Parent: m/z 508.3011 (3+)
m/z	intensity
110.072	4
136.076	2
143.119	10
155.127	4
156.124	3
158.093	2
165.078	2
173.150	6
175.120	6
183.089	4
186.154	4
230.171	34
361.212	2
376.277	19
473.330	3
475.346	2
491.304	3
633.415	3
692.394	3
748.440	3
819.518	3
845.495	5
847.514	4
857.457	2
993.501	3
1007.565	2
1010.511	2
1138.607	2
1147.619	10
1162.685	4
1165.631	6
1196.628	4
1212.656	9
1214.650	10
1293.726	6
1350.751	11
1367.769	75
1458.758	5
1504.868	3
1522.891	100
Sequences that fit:
1. [+229.1629]-MK[+229.1629]EGQDK[+229.1629], good
Modifications: a TMT 6/10/11-plex tag on the N-terminus, a TMT 6/10/11-plex tag on K2 and a TMT 6/10/11-plex tag on K7 | Matched intensity: 46% | Bonds covered: 4 of 6 | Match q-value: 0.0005
Assigned peaks:
| m/z | ion |
|---|---|
| 230.171 | whole tag |
| 361.212 | b1 |
| 376.277 | y1 |
| 491.304 | y2 |
| 819.518 | a3 |
| 847.514 | b3 |
| 1147.619 | b6 |
| 1162.685 | y6 |
| 1522.891 | parent |

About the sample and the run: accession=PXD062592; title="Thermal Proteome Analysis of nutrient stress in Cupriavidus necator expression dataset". The sample under study is from Cupriavidus necator H16. Sample details: strain: H16; material: cells. The enzyme used for digestion was trypsin. Analysis was carried out on Q Exactive. Multiply charged fragments may be listed at their singly charged m/z, since the data were charge-deconvoluted.